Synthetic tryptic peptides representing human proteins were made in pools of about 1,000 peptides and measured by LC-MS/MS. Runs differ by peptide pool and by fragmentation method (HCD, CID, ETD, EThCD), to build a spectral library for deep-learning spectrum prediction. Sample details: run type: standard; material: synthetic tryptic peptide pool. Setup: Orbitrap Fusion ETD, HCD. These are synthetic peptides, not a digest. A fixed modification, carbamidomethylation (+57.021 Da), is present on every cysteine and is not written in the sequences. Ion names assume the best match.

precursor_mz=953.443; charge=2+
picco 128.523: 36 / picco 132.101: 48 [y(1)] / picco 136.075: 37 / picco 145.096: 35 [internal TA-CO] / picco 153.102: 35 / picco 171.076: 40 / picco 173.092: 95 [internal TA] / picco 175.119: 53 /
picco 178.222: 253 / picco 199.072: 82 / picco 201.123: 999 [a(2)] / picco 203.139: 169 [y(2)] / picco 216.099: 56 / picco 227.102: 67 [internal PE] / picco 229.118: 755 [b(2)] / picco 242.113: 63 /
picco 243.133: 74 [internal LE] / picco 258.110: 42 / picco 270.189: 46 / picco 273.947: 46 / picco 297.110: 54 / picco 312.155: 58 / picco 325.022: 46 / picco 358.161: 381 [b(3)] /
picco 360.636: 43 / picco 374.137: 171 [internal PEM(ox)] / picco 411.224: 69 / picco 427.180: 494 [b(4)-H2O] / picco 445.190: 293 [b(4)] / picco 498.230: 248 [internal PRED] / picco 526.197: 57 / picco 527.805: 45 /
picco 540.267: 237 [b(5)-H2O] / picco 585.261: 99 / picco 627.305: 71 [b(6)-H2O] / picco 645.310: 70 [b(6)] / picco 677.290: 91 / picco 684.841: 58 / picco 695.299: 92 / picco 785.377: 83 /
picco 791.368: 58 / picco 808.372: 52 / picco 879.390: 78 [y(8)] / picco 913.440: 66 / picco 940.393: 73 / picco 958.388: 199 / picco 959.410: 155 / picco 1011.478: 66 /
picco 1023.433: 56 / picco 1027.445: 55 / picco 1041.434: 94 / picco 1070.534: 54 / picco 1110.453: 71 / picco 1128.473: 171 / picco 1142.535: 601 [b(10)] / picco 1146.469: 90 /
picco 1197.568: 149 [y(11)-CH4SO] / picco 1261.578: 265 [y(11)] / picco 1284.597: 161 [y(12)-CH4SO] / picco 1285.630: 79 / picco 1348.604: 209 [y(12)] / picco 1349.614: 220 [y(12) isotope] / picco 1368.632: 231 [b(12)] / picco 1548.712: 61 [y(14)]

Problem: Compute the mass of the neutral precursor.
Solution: Result 1904.871 Da; calc: (m/z − 1.00728) × 2.

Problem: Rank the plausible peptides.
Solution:
- DLESLSPREDPEM(ox)STAL (confidence 99%)

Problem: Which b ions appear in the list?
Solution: b2, b3, b4, b6, b10 and b12.

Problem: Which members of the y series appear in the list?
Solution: y1, y2, y8, y11, y12 and y14.